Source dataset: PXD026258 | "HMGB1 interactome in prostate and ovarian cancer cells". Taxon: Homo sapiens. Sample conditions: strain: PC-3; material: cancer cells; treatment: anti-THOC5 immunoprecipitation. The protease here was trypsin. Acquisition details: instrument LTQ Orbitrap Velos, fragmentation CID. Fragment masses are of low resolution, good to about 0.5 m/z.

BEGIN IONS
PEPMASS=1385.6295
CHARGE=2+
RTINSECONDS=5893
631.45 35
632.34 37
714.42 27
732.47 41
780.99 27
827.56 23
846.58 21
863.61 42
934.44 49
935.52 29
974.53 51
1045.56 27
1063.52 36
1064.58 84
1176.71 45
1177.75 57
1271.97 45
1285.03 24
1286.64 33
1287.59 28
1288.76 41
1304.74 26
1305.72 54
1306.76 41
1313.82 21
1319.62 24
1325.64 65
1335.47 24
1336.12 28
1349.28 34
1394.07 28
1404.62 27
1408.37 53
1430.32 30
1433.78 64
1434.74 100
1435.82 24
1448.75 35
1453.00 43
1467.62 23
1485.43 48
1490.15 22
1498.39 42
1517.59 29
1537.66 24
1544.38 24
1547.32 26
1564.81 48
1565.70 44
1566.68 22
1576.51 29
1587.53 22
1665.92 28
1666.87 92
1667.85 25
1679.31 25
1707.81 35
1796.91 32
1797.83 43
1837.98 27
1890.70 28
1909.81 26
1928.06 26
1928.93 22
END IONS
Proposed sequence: MAGIEITEEMTMEQLEAMTGGEQLK [very strong, 99%]
PTMs: none | Calculated mass: 2769.2581 Da | Explained intensity: 32% | Bonds covered: 11 of 24 | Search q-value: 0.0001 | Protein match: THO complex subunit 2 (THOC2, Q8NI27) | Position in protein: 686-710 | Protein's organism: Homo sapiens | Order taken from the database: M1-E9, G20-K25
Explained peaks: 631.45 is y6, 732.47 is y7, 863.61 is y8, 934.44 is y9, 1063.52 is y10, 1176.71 is y11, 1304.74 is y12, 1433.78 is y13, 1564.81 is y14, 1665.92 is y15, 1796.91 is y16, 974.53 is b9, 1707.81 is b15, 714.42 is y7-H2O, 1045.56 is y10-H2O, 827.56 is b8-H2O, 1319.62 is b12-H2O, 935.52 is y9 13C, 1565.70 is y14 13C, 1797.83 is y16 13C